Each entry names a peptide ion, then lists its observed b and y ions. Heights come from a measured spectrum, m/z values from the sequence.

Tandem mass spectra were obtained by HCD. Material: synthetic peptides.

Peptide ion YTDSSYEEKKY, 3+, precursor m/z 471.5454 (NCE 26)
(182.081) 5 <y1>
(265.118) 12 <b2>
(284.160) 1 <y4(2+)>
(310.176) 4 <y2>
(380.145) 1 <b3>
(430.213) 3 <y6(2+)>
(438.271) 5 <y3>
(473.729) 8 <y7(2+)>
(517.245) 22 <y8(2+)>
(554.209) 1 <b5>
(567.314) 4 <y4>
(574.759) 82 <y9(2+)>
(616.278) 12 <b10(2+)>
(625.283) 100 <y10(2+)>
(696.356) 5 <y5>
(859.420) 5 <y6>
(946.452) 4 <y7>
(1033.484) 5 <y8>

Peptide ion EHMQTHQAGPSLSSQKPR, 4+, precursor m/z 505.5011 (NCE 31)
(175.119) 12 <y1>
(267.109) 43 <b2>
(272.172) 57 <y2>
(308.182) 22 <y5(2+)>
(351.698) 33 <y6(2+)>
(382.661) 9 <b6(2+)>
(398.149) 9 <b3>
(400.267) 35 <y3>
(408.240) 15 <y7(2+)>
(446.690) 10 <b7(2+)>
(451.756) 3 <y8(2+)>
(482.209) 11 <b8(2+)>
(498.599) 8 <y14(3+)>
(500.283) 32 <y9(2+)>
(510.719) 21 <b9(2+)>
(528.325) 37 <y4>
(528.793) 32 <y10(2+)>
(564.312) 36 <y11(2+)>
(584.965) 26 <y16(3+)>
(602.762) 26 <b11(2+)>
(615.357) 69 <y5>
(627.255) 4 <b5>
(628.341) 9 <y12(2+)>
(659.304) 8 <b12(2+)>
(696.871) 4 <y13(2+)>
(702.389) 100 <y6>
(764.314) 9 <b6>
(815.473) 9 <y7>
(902.505) 16 <y8>
(1020.432) 3 <b9>
(1056.580) 3 <y10>
(1127.617) 3 <y11>

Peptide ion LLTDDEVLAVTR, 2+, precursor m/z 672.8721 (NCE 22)
(175.119) 4 <y1>
(227.175) 58 <b2>
(276.167) 20 <y2>
(328.223) 9 <b3>
(375.235) 15 <y3>
(443.250) 6 <b4>
(446.272) 26 <y4>
(558.277) 5 <b5>
(559.356) 32 <y5>
(559.788) 26 <y10(2+)>
(616.330) 10 <y11(2+)>
(658.425) 17 <y6>
(687.320) 5 <b6>
(786.388) 13 <b7>
(787.467) 11 <y7>
(899.472) 10 <b8>
(902.494) 17 <y8>
(970.509) 7 <b9>
(1017.521) 23 <y9>
(1069.578) 5 <b10>
(1118.569) 100 <y10>
(1231.653) 3 <y11>

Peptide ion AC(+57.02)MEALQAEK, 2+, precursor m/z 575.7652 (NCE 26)
(147.113) 5 <y1>
(232.075) 63 <b2>
(276.155) 3 <y2>
(347.193) 9 <y3>
(363.116) 9 <b3>
(475.251) 6 <y4>
(492.158) 6 <b4>
(540.247) 16 <y9(2+)>
(588.335) 13 <y5>
(659.372) 26 <y6>
(788.415) 38 <y7>
(804.338) 4 <b7>
(919.455) 100 <y8>